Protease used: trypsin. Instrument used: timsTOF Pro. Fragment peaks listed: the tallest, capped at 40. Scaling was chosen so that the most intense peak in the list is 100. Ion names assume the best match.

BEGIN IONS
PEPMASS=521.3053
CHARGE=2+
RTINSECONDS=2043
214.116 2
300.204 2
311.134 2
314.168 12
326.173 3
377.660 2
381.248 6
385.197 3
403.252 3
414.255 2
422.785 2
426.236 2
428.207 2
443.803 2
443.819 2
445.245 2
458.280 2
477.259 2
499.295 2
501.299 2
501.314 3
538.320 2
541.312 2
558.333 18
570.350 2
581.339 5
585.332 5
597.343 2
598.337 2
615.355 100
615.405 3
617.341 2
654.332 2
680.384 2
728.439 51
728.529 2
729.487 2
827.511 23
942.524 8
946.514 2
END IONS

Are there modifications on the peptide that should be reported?
No, there is none to report.

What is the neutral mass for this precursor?
1040.596 Da = 2 × (m/z − 1.00728).

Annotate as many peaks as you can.
y6 at 615.355, y7 at 728.439, y8 at 827.511, y5 at 558.333, b3 at 314.168, y9 at 942.524, y4 at 501.314, y8++ at 414.255, y6-NH3 at 598.337, internal GGV at 214.116, y5-NH3 at 541.312

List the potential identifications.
{"VDVIGGVLNR": 0.99}

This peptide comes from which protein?
CopY/TcrY-family transcriptional regulator (CCNA_03252, A0A0H3CCU4), residues 72 to 81.

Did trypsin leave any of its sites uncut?
It has none.

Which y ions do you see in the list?
y4, y5, y6, y7, y8 and y9.

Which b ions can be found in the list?
b3.